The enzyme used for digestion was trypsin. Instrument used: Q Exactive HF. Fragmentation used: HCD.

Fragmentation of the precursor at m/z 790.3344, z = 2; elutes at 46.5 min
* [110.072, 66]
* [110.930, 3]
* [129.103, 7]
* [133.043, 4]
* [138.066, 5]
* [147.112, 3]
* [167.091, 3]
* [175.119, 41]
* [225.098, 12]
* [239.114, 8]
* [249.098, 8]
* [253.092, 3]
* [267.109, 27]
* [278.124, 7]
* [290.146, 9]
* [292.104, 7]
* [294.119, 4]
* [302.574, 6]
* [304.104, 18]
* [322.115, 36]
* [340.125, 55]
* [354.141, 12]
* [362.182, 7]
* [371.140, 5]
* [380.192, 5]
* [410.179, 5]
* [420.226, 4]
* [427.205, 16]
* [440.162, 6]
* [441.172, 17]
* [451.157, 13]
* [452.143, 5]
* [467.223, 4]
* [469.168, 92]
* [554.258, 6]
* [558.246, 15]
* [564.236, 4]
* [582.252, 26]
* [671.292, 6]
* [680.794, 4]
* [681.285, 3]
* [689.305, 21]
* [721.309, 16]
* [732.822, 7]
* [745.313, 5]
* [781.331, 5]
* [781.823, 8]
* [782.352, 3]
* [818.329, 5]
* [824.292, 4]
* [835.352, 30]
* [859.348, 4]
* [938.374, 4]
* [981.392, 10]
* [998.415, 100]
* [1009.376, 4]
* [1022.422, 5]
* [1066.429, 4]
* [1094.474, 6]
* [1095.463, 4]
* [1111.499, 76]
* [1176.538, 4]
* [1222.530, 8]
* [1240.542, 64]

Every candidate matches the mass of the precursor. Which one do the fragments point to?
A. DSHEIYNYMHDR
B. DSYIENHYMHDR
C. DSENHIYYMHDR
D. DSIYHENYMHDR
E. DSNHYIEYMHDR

The answer is A, DSHEIYNYMHDR. Matched b and y fragment ions: 16 for A, 9 for B, 9 for C, 11 for D and 9 for E.

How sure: very high
What each peak is:
- 175.12: y1
- 290.15: y2
- 427.21: y3
- 558.25: y4
- 721.31: y5
- 835.35: y6
- 998.42: y7
- 1111.50: y8
- 1240.54: y9
- 689.31: y10++
- 732.82: y11++
- 340.13: b3
- 469.17: b4
- 582.25: b5
- 745.31: b6
- 1022.42: b8
- 410.18: y3-NH3
- 818.33: y6-NH3
- 981.39: y7-NH3
- 1094.47: y8-NH3
- 1222.53: y9-H2O
- 680.79: y10-NH3++
- 322.12: b3-H2O
- 451.16: b4-H2O
- 564.24: b5-H2O
- 441.17: a4
- 554.26: a5
- 781.33: precursor-H2O++
- 781.82: precursor-NH3++
- 225.10: int(SH)
- 239.11: int(HE-CO)
- 249.10: int(HE-H2O)
- 253.09: int(HD)
- 267.11: int(HE)
- 354.14: int(SHE)
- 362.18: int(HEI-H2O)
- 380.19: int(HEI)
- 467.22: int(SHEI)
- 110.07: imm H